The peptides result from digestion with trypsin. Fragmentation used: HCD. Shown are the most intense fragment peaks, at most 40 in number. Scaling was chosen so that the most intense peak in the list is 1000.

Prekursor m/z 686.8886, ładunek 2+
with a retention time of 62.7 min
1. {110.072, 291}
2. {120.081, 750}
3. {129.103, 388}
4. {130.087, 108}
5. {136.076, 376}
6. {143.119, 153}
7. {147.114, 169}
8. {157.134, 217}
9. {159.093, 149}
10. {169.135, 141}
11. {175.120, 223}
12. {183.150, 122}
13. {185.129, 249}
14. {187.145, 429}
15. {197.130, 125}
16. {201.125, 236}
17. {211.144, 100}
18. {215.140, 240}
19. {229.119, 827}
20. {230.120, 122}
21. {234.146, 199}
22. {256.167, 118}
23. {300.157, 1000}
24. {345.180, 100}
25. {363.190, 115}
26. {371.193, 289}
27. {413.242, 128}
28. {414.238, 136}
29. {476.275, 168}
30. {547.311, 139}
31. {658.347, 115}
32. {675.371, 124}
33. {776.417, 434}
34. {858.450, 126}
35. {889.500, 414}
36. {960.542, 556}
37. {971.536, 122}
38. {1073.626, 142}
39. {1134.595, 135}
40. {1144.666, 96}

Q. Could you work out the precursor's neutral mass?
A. 1371.763 Da [(m/z − 1.00728) × 2].

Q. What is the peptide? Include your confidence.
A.
1) LDALALTQALESK	high

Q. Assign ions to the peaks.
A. 300.157: b3; 229.119: b2; 960.542: y9; 776.417: y7; 187.145: int LT-CO; 889.500: y8; 129.103: y1-H2O; 371.193: int DALA; 185.129: int AL; 215.140: int LT; 201.125: a2; 157.134: int AL-CO; 234.146: y2; 147.114: y1; 476.275: y4; 1073.626: y10; 547.311: y5; 414.238: int ALTQ; 413.242: b4; 197.130: int LT-H2O; 675.371: y6; 256.167: int ALA; 363.190: y3; 658.347: y6-NH3; 130.087: y1-NH3; 345.180: y3-H2O; 1144.666: y11

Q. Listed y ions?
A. y1, y2, y3, y4, y5, y6, y7, y8, y9, y10 and y11.